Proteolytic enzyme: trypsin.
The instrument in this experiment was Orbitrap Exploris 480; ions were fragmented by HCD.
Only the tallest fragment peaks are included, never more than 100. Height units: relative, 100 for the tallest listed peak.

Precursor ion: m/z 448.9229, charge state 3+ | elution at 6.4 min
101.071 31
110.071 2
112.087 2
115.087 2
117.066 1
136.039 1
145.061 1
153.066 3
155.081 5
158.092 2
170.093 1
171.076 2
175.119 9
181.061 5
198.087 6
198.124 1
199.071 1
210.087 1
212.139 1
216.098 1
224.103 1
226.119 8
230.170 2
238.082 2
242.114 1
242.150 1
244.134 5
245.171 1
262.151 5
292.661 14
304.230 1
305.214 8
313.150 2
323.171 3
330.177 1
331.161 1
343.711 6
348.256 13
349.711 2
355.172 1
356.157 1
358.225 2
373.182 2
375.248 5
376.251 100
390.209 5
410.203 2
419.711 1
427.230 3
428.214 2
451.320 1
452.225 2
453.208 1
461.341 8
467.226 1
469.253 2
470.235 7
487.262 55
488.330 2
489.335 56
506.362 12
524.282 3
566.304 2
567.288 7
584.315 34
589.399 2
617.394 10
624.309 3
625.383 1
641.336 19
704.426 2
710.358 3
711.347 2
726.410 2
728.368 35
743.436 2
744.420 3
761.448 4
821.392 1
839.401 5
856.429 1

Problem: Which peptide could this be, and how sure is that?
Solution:
1) [TMTpro]-ALQSGPPQSR (prob. 99%)

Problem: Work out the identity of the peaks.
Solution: 101.071: immonium Q; 112.087: immonium R-NH3; 117.066: SG-CO internal; 145.061: SG internal; 155.081: GP internal; 158.092: y1-NH3; 175.119: y1; 198.087: QS-H2O internal; 198.124: PQ-CO internal; 216.098: QS internal; 224.103: SGP-H2O internal; 226.119: PQ internal; 242.114: SGP internal; 242.150: LQ internal; 244.134: y4 2+; 262.151: y2; 292.661: y5 2+; 305.214: tag ion; 313.150: PQS internal; 323.171: PPQ internal; 348.256: a1; 373.182: y3-NH3; 376.251: b1; 390.209: y3; 410.203: PPQS internal; 419.711: y8-H2O 2+; 461.341: a2; 469.253: y4-H2O; 470.235: y4-NH3; 487.262: y4; 489.335: b2; 566.304: y5-H2O; 567.288: y5-NH3; 584.315: y5; 589.399: a3; 617.394: b3; 624.309: y6-NH3; 641.336: y6; 704.426: b4; 710.358: y7-H2O; 711.347: y7-NH3; 728.368: y7; 743.436: b5-H2O; 744.420: b5-NH3; 761.448: b5; 839.401: y8-NH3; 856.429: y8

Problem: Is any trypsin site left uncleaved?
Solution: There are none.